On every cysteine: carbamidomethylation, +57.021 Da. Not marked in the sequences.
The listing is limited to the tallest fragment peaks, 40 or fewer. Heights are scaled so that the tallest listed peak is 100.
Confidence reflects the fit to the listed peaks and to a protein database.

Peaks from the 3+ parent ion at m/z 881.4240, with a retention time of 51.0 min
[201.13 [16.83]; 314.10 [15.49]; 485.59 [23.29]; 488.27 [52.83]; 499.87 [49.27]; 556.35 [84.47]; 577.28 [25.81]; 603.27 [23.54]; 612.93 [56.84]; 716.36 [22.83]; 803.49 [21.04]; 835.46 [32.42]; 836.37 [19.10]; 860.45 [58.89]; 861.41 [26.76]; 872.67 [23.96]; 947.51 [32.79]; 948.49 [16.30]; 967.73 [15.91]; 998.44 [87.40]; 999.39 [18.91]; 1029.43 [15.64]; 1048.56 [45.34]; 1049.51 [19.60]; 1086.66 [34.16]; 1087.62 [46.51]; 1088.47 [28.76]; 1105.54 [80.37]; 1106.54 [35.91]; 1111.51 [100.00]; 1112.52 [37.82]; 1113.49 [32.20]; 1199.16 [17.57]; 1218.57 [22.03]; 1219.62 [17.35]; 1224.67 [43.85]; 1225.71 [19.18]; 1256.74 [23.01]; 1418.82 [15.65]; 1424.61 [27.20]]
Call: [Gln->pyro-Glu]-QPDHVM[Oxidation]QYLLAELGTSGSLDGQQR
Match confidence: 99%
Formula: C112H176N32O40S
Theoretical neutral mass: 2641.2442 Da
Precursor mass error: +2.2 ppm
Intensity explained: 74%
Backbone bonds with an ion: 13 of 23
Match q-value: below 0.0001
Measured neutral mass: 2641.250 Da
Order taken from the database: Q1-Q7, A11-E12, G21-R24
Explained peaks: y4 = 488.27 | b8^2 = 499.87 | b9^2 = 556.35 | y5 = 603.27 | b10^2 = 612.93 | y6 = 716.36 | y7 = 803.49 | b7 = 835.46 | b7+i = 836.37 | y8 = 860.45 | y8+i = 861.41 | y9 = 947.51 | y9+i = 948.49 | b8 = 998.44 | b8+i = 999.39 | y10 = 1048.56 | y10+i = 1049.51 | y11 = 1105.54 | b9 = 1111.51 | b9+i = 1112.52 | y12 = 1218.57 | y12+i = 1219.62 | b10 = 1224.67 | b10+i = 1225.71 | y14 = 1418.82 | b12 = 1424.61

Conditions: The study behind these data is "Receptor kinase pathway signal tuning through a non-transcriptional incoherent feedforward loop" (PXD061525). Sample from Arabidopsis thaliana. Sample details: treatment: CLE45 peptide; material: roots; dose: 20 nM; time: 3 h treatment; extract: anti-GFP immunoprecipitate, gel lane 15-250 kDa. The protease used was trypsin. Spectrometer: Orbitrap Fusion. Low-resolution MS/MS; allow 0.5 m/z on fragment masses.